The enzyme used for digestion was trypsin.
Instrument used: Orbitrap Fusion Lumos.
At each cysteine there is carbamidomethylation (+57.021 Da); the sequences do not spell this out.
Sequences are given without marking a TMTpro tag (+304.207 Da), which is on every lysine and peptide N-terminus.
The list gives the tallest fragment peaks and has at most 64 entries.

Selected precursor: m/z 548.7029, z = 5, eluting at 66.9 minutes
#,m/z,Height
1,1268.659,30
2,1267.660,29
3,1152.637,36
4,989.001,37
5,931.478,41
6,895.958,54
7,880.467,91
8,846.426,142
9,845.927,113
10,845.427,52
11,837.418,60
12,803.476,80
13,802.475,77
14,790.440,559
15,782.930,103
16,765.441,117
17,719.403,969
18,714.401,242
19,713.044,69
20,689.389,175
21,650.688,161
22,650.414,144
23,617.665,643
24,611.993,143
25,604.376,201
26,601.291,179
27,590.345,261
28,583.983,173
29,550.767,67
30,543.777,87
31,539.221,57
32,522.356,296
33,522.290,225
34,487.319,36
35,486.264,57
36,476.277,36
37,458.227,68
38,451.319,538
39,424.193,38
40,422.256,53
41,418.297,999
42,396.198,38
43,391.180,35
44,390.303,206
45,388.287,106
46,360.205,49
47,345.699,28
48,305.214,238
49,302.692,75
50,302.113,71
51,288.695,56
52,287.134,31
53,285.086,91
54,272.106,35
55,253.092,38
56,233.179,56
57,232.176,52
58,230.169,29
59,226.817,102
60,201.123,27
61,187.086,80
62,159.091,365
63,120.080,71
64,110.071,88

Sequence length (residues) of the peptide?
Its length is 16 residues.

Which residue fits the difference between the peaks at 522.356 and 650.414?
The spacing comes out at 128.058. That corresponds to glutamine (Q), residue mass 128.059.

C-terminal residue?
That is lysine (K).

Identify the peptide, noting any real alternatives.
  LWDAVTGQHDKDDQAK 0.99

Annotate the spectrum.
110.071 immonium H, 159.091 immonium W, 201.123 internal VT, 253.092 internal HD, 287.134 internal TGQ, 302.113 internal WD, 305.214 cleaved tag, 390.303 a1, 418.297 b1, 424.193 internal TGQH, 451.319 y1, 522.290 y8³⁺, 522.356 y2, 583.983 y10³⁺, 604.376 b2, 617.665 y11³⁺, 650.414 y3, 650.688 y12³⁺, 714.401 y7²⁺, 719.403 b3, 765.441 y4, 782.930 y8²⁺, 790.440 b4, 880.467 y5